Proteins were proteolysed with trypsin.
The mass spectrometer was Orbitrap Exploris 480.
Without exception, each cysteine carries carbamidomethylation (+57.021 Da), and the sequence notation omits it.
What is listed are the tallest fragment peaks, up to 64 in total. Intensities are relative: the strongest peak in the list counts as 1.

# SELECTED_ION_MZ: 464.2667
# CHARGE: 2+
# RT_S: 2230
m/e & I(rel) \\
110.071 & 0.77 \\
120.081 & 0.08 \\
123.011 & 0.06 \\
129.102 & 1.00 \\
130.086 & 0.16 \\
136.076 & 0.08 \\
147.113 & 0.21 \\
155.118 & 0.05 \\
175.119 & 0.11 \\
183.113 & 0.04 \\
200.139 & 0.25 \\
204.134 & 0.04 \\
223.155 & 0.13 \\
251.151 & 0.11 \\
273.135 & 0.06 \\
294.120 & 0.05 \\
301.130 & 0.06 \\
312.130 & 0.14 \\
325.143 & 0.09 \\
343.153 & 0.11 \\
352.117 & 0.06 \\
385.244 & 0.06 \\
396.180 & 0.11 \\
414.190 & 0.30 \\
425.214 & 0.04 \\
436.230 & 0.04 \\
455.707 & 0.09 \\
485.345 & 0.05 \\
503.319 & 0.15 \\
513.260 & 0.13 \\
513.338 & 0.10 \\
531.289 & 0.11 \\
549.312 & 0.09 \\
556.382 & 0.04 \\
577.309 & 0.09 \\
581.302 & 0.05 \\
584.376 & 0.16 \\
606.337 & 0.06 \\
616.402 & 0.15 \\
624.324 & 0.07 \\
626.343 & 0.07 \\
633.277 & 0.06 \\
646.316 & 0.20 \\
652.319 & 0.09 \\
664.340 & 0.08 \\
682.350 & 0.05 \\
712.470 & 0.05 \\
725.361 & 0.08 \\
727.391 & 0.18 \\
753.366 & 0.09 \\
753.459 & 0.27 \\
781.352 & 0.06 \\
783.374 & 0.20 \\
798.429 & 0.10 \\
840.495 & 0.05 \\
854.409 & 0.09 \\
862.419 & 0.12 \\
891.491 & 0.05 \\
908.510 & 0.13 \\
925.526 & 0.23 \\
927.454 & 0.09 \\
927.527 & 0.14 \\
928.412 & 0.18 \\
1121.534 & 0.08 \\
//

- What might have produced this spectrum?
  1. SSHIGVTVK (confident, 99%)

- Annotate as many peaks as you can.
  129.102 is y1-18; 110.071 is imm. H; 753.459 is y7; 147.113 is y1; 130.086 is y1-17; 503.319 is y5; 616.402 is y6; 312.130 is b3; 927.527 is precursor; 664.340 is b7-18; 840.495 is y8; 682.350 is b7; 294.120 is b3-18; 581.302 is b6; 425.214 is b4

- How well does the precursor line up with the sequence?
  We calculate m/z 464.2665, so the error is +0.3 ppm.

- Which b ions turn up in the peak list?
  b3, b4, b6 and b7.

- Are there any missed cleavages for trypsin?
  Missed sites: 0.